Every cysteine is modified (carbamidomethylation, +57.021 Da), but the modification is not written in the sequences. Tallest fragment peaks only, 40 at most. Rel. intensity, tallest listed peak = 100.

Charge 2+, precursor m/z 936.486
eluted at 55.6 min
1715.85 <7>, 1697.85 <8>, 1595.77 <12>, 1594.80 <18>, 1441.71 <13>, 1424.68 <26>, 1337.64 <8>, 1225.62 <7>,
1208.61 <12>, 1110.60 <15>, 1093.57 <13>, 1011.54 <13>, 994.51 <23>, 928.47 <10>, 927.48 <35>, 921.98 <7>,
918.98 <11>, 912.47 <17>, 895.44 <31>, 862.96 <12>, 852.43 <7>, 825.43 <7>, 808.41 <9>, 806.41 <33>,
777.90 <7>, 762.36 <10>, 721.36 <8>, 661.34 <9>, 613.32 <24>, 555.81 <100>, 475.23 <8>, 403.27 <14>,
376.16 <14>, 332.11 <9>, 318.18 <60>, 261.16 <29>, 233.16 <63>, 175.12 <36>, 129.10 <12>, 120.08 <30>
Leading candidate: FIGLSEDVVSFFARER 99%
Formula: C86H130N22O25
Calculated monoisotopic mass: 1870.9577 Da
Backbone bonds with an ion: 10 of 15
Neutral mass: 1870.957 Da
Order not shown by the fragments: S5-E6, F11-E15
Peak identities:
1715.85 <7> "n/a", 1697.85 <8> "b_15", 1595.77 <12> "n/a", 1594.80 <18> "n/a", 1441.71 <13> "y_12", 1424.68 <26> "y_12-NH3", 1337.64 <8> "y_11-NH3", 1225.62 <7> "y_10",
1208.61 <12> "y_10-NH3", 1110.60 <15> "y_9", 1093.57 <13> "n/a", 1011.54 <13> "y_8", 994.51 <23> "y_8-NH3", 928.47 <10> "n/a", 927.48 <35> "parent-H2O²⁺", 921.98 <7> "n/a",
918.98 <11> "n/a", 912.47 <17> "y_7", 895.44 <31> "y_7-NH3", 862.96 <12> "y_15²⁺", 852.43 <7> "n/a", 825.43 <7> "y_6", 808.41 <9> "y_6-NH3", 806.41 <33> "y_14²⁺",
777.90 <7> "y_13²⁺", 762.36 <10> "b_7", 721.36 <8> "y_12²⁺", 661.34 <9> "y_5-NH3", 613.32 <24> "y_10²⁺", 555.81 <100> "y_9²⁺", 475.23 <8> "n/a", 403.27 <14> "n/a",
376.16 <14> "n/a", 332.11 <9> "internal-SED", 318.18 <60> "b_3", 261.16 <29> "b_2", 233.16 <63> "a_2", 175.12 <36> "y_1", 129.10 <12> "n/a", 120.08 <30> "imm(F)"

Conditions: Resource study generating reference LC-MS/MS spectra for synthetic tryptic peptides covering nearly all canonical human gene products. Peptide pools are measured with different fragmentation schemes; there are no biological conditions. Ion dissociation was performed by HCD. The sample consists of synthetic peptides.